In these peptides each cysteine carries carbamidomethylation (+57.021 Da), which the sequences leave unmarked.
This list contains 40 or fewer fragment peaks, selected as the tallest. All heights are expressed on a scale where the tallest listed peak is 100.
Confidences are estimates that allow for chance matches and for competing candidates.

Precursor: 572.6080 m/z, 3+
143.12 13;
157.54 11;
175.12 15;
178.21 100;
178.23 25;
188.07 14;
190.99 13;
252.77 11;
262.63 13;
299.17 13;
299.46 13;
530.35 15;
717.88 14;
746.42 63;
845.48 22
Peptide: METQSMYVSELK(gg)R 90%
Theoretical neutral mass: 1714.8018 Da
Mass error: +0.2 ppm
Bond coverage: 4 of 12
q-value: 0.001
Protein match: TNF receptor-associated factor 6 (TRAF6, Q9Y4K3)
Taxon: Homo sapiens
Precursor neutral mass: 1714.802 Da
Order taken from the database: M1-Y7, S9-E10, L11-K12
Peak annotations: y1 175.12 | y3 530.35 | y5 746.42 | y6 845.48

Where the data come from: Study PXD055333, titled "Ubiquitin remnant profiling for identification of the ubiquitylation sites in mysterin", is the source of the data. Derived from Homo sapiens. Sample details: strain: HEK293T; material: cells; genotype: mysterin RING finger mutant (H4014N) overexpression; extract: K-ε-GG ubiquitin remnant peptide enrichment. The enzyme used for digestion was trypsin. Which instrument and fragmentation? Orbitrap Fusion Lumos and HCD.